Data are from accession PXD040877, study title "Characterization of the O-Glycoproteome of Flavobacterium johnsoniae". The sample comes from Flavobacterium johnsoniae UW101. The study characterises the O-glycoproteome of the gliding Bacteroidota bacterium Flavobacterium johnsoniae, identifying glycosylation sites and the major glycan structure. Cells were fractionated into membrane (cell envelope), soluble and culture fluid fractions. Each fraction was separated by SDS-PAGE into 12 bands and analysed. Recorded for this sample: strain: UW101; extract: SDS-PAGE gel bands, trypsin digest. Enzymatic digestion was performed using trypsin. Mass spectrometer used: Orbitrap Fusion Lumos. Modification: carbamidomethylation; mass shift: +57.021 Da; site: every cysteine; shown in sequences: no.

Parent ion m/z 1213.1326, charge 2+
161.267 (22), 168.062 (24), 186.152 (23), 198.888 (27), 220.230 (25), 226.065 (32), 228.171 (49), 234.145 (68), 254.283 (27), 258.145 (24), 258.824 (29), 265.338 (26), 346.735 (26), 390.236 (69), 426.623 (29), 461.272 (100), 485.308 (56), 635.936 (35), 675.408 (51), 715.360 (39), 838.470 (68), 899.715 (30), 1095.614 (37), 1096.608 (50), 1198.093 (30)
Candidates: {"SAVKVDDTTWNLTGVYTIAGVSK": "probable"}
Mods: none
Elemental formula: C108H173N27O36
Calculated mass: 2424.2537 Da
Precursor mass error: -1.2 ppm
Backbone bonds with an ion: 9 of 22
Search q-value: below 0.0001
Taxon: Flavobacterium johnsoniae
Neutral mass: 2424.251 Da
Order not fixed by the main ion series: S1-V3, K4-V5, T8-L12, T13-V15, T17-I18, G20-V21, S22-K23
Peaks accounted for:
234.15 → y(2)
390.24 → y(4)
461.27 → y(5)
675.41 → y(7)
838.47 → y(8)
1095.61 → y(11)
258.15 → b(3)
485.31 → b(5)
715.36 → b(7)
228.17 → internal VK
1096.61 → y(11) M+1